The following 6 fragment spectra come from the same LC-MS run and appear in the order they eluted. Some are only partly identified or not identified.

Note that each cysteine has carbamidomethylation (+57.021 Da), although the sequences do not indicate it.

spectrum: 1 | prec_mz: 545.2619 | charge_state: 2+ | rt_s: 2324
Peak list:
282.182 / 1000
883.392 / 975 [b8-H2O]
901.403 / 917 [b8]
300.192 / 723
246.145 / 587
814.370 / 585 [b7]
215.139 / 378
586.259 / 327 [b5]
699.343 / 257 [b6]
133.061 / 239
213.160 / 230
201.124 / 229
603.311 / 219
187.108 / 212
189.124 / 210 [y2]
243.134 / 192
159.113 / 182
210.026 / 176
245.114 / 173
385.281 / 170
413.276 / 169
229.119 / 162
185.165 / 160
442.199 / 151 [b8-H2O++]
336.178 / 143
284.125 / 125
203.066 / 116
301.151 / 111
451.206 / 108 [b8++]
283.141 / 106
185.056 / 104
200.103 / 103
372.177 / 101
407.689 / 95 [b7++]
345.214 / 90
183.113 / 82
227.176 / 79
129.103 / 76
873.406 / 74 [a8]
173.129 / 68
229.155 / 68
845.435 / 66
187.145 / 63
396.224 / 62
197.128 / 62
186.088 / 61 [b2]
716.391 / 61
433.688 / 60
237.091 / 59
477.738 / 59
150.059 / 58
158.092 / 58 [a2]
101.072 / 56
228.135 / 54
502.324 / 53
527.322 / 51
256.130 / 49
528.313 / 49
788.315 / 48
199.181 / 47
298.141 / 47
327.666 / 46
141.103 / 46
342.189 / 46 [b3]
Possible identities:
1) NARDEIDSVA (prob. 99%)
Molecular formula: C43H72N14O19; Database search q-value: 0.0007; Residues the ladder does not order: N1-A2, D4-E5, V9-A10

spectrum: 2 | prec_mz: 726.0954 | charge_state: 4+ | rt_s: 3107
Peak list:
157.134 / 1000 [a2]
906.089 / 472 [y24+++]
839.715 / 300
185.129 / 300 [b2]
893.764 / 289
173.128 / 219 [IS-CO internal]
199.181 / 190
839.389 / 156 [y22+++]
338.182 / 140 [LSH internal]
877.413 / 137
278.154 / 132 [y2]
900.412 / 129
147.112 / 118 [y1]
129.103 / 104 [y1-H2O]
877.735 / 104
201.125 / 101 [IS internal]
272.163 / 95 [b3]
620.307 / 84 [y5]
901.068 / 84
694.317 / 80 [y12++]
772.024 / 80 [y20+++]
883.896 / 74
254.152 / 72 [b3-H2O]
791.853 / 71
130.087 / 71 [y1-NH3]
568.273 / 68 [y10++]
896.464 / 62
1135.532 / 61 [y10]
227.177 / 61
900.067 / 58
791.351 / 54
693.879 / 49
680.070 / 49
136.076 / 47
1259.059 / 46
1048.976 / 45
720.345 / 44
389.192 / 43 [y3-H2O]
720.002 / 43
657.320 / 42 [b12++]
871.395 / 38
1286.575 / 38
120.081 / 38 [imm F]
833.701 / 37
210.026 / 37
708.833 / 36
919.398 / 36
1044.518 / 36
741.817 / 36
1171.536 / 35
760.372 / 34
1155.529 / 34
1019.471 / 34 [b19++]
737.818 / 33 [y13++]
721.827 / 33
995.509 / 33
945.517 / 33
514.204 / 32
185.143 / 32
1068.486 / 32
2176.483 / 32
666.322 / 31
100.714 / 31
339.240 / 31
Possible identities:
1) AISISDNGDRHFLSHDANSKDVNEMK selected as M+1 (prob. 70%)
2) AISISDN[+0.9840]GDRHFLSHDANSKDVNEMK (prob. 15%)
Either deamidation, or the instrument picked a heavier isotope.

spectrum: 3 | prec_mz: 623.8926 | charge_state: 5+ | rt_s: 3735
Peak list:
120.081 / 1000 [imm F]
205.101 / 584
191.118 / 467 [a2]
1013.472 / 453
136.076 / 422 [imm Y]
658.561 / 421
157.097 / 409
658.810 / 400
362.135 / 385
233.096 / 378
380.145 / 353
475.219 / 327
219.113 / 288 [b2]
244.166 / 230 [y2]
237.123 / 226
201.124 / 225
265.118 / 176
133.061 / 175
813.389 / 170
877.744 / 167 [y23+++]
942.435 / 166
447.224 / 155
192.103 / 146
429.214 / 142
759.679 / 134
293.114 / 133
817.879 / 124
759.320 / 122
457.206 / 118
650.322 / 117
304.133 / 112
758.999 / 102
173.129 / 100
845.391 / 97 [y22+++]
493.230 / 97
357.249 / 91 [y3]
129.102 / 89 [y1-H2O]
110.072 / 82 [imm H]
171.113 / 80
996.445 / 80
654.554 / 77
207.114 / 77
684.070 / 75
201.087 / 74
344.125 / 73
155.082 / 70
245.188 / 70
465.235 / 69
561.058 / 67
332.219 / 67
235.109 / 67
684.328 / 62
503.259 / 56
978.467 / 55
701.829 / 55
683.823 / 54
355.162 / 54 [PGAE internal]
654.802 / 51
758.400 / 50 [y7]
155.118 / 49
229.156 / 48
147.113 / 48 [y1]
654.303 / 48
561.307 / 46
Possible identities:
1) FAYTPGAEWHASIRNDQNHCTQGDLPK selected as M+2 (prob. 35%)
2) FAYTPGAEWHASIRN[+0.9840]DQNHCTQGDLPK selected as M+1 (prob. 20%)
3) FAYTPGAEWHASIRNDQN[+0.9840]HCTQGDLPK selected as M+1 (prob. 20%)
4) FAYTPGAEWHASIRNDQ[+0.9840]NHCTQGDLPK selected as M+1 (prob. 5%)
5) something else (prob. 20%)
Either deamidation, or the instrument picked a heavier isotope.

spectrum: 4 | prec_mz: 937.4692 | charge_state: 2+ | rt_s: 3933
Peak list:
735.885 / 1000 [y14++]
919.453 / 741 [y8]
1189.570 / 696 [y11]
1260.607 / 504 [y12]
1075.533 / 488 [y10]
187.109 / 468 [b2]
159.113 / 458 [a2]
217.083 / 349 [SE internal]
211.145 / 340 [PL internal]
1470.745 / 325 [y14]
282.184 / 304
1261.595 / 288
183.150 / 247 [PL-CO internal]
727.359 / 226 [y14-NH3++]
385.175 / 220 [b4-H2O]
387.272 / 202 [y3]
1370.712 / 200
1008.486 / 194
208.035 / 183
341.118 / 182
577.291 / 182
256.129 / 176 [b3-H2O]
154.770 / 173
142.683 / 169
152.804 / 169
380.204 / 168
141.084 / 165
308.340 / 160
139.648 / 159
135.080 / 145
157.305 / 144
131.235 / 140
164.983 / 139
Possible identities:
1) SVSEPLANGVSSENDLVR selected as M+1 (prob. 90%)
Molecular formula: C77H129N23O31; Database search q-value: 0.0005; Residues the ladder does not order: S1-V2, S3-E4, P5-L6, G9-V10, S11-D15, L16-R18

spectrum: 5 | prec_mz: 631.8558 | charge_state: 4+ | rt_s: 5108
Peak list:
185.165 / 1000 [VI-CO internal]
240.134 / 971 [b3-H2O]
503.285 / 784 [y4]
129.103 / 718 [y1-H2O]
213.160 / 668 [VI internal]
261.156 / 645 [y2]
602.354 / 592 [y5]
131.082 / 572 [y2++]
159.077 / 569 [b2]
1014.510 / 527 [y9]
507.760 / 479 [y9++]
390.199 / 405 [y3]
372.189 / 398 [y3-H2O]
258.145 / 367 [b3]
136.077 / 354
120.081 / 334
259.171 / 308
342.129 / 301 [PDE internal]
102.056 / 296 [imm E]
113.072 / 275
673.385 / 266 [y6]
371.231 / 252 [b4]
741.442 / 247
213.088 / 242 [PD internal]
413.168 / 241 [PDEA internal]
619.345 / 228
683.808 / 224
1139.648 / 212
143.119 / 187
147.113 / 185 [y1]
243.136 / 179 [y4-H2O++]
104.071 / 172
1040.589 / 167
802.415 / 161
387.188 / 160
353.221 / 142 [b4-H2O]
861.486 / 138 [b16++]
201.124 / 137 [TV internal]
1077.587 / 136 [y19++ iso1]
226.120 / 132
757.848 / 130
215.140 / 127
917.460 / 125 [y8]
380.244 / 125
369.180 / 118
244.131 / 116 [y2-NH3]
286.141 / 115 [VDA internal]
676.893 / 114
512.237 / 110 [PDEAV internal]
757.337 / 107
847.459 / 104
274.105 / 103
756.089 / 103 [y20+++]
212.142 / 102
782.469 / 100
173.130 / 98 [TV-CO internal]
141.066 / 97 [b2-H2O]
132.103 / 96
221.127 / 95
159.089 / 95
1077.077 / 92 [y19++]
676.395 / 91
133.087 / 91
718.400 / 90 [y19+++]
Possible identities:
1) GTVIVDALKEKLEIPDEAVIENK selected as M+1 (prob. 99%)
Molecular formula: C112H191N27O38; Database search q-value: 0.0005; Residues the ladder does not order: G1-T2, V5-I14

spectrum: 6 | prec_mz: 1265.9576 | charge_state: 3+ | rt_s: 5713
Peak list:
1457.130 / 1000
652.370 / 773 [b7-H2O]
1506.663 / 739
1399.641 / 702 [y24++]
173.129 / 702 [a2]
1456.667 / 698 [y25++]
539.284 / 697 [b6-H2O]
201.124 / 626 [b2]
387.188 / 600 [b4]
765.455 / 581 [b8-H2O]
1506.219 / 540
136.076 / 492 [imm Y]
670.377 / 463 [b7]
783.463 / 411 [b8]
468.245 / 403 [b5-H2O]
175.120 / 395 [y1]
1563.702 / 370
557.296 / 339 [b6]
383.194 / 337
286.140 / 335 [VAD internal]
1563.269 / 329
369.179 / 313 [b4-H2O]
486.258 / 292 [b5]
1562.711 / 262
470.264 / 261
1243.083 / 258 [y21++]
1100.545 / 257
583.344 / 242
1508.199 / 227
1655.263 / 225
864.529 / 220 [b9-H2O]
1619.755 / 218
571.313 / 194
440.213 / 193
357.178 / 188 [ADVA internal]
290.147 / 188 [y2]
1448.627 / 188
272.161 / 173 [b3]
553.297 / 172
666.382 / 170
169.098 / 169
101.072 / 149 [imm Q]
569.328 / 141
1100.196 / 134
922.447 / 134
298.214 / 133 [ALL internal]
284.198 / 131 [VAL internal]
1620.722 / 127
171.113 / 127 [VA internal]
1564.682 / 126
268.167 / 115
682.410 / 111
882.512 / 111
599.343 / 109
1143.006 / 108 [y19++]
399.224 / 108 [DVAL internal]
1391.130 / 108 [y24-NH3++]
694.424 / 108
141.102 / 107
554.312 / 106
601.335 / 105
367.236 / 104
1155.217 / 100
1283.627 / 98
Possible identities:
1) TVADVALLVNPTDSISSNSEQESYEDLIREVEDR selected as M+2 (prob. 85%)
2) something else (prob. 15%)
Molecular formula: C159H257N43O64; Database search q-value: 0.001; Residues the ladder does not order: T1-V2, P11-D13, S14-I15, S16-E32

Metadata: Species of origin: Marchantia polymorpha. Streptavidin or Myc-Trap pulldown, on-bead trypsin digestion, stage-tip desalting; nanoLC C18 (EASY-nLC) coupled to Q Exactive (Plus), DDA Top10/Top15 HCD. Proteins were cut into peptides with trypsin. Fragmentation by HCD; spectra measured on Q Exactive.